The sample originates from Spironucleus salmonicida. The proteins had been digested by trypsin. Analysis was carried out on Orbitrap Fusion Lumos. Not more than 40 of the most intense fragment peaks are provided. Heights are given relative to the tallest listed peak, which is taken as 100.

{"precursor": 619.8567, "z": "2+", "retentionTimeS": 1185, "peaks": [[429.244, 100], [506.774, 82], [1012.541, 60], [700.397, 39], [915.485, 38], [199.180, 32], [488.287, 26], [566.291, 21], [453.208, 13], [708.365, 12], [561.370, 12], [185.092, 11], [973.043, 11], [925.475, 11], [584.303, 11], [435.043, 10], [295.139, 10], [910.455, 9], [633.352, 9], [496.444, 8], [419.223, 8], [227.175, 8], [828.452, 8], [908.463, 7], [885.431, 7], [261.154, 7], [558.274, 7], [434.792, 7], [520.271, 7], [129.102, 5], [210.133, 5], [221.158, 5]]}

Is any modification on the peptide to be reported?
No modifications to list.

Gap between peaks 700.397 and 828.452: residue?
The spacing of 128.055 matches glutamine (Q), whose residue mass is 128.059.

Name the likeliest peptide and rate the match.
* ILPSQGTIPANK (99%)

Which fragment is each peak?
261.154 = y2, 429.244 = y4, 700.397 = y7, 828.452 = y8, 915.485 = y9, 1012.541 = y10, 506.774 = y10++, 227.175 = b2, 129.102 = y1-H2O, 199.180 = a2, 185.092 = internal PS, 584.303 = internal PSQGTI

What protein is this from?
Uncharacterized protein (SS50377_16167, V6LH53), residues 274 to 285.

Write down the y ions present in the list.
y2, y4, y7, y8, y9 and y10.

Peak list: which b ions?
b2.

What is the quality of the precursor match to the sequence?
Calculation gives m/z 619.8588, hence an error of -3.4 ppm.